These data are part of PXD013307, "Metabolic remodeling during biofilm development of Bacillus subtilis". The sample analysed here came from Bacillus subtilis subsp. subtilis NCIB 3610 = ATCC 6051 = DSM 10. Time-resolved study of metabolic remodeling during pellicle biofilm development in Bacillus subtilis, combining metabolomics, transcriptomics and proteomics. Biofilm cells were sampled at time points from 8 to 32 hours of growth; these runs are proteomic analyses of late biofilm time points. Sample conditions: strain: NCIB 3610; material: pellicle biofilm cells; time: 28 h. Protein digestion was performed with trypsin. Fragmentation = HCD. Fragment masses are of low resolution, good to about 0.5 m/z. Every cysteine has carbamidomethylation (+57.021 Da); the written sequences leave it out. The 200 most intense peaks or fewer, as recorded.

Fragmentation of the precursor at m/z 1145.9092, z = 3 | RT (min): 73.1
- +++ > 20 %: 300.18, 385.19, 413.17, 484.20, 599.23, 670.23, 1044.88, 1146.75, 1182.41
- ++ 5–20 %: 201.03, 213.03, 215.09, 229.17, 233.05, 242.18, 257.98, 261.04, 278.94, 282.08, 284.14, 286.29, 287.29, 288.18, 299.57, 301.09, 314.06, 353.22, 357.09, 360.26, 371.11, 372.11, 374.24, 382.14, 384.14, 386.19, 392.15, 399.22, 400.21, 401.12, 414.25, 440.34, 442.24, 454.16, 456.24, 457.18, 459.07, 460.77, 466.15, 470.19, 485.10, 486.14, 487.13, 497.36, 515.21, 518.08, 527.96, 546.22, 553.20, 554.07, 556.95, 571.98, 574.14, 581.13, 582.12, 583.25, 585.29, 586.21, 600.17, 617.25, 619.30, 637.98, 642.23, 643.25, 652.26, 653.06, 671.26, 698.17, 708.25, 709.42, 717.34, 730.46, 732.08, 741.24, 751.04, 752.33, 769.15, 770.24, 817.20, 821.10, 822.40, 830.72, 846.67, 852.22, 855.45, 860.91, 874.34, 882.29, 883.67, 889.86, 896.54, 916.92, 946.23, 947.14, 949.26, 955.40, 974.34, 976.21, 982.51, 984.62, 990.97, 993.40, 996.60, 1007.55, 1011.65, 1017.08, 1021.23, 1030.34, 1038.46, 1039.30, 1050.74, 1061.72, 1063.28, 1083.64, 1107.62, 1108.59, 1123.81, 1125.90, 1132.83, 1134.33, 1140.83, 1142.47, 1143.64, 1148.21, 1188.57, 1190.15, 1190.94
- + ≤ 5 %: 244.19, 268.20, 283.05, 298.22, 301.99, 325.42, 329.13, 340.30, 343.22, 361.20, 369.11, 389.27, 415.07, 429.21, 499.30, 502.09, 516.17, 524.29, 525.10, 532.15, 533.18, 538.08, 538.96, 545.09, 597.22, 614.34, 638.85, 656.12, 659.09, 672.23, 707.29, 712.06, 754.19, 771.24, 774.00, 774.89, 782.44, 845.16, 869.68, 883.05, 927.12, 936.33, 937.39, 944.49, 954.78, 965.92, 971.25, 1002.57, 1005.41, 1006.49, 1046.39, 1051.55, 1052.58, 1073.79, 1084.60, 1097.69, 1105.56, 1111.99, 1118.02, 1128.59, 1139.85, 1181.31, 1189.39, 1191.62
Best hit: PSDIADAVLFLVSGQAGHITMHNLCVDGGATLGV
Conf.: 90%
Runners-up: none
Mods: only the fixed ones
Monoisotopic mass: 3434.6963 Da
Precursor error: +2.8 ppm
Matched intensity: 23%
Backbone bonds with an ion: 10 of 33
Organism: Bacillus subtilis
Order taken from the database: P1-D3, V8-L9, F10-L11, V12-N23, L24-D27, G28-A30, T31-V34
Marked peaks: {"389.27": "y4+", "574.14": "y7+", "300.18": "b3+", "413.17": "b4+", "484.20": "b5+", "599.23": "b6+", "670.23": "b7+", "882.29": "b9+", "1142.47": "b11+", "1188.57": "b23++", "282.08": "b3-H2O+", "456.24": "a5+", "385.19": "a4+ or b8++", "889.86": "b18++ or y26+++", "414.25": "b4+ isotope", "485.10": "b5+ isotope", "600.17": "b6+ isotope", "1143.64": "b11+ isotope"}